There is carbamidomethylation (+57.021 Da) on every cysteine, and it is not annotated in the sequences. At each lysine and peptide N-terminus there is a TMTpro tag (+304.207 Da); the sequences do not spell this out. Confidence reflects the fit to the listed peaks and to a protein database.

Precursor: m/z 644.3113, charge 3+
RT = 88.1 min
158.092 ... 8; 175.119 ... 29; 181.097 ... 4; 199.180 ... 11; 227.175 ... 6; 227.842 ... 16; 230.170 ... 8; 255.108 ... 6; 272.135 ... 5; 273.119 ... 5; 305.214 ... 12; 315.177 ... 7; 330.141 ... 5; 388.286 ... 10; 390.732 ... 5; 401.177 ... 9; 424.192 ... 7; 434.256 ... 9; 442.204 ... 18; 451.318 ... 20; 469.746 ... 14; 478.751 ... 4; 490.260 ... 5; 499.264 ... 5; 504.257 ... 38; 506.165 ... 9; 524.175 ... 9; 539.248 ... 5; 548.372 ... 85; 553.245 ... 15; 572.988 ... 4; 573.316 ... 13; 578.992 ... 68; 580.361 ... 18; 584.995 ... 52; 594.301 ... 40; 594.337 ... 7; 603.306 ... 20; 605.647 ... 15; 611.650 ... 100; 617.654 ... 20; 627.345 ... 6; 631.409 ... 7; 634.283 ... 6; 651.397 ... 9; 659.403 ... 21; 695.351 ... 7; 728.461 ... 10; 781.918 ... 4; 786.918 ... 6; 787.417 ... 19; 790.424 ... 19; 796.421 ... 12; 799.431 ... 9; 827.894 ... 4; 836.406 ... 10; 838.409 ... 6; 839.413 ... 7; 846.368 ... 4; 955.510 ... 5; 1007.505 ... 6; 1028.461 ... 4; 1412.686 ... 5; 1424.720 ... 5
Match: ESSSSRS[Phospho]PT[Phospho]PK, 98%
Modifications: phosphorylation on S7 and phosphorylation on T9
Formula: C62[13C]14H131N17[15N]4O32P2
Precursor mass error: +1.3 ppm
Explained intensity: 34%
Bond coverage: 6 of 10
Protein match: Serine/arginine repetitive matrix protein 2 (SRRM2, Q9UQ35)
Organism: Homo sapiens
Observed mass: 1929.912 Da
Labelled peaks: 611.65 [parent-H3PO4(3+)] | 548.37 [y2] | 504.26 [b7-H3PO4(2+)] | 451.32 [y1] | 553.25 [b7(2+)] | 469.75 [b6(2+)] | 305.21 [intact tag] | 728.46 [y4-H3PO4] | 434.26 [b1] | 695.35 [b4] | 631.41 [y3-H3PO4] | 1007.51 [b7-H3PO4]

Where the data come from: This one is from Homo sapiens. Experimental condition: method: TMTpro 18-plex, Orbitrap HCD MS2. Cleavage enzyme: trypsin. Fragmentation = HCD.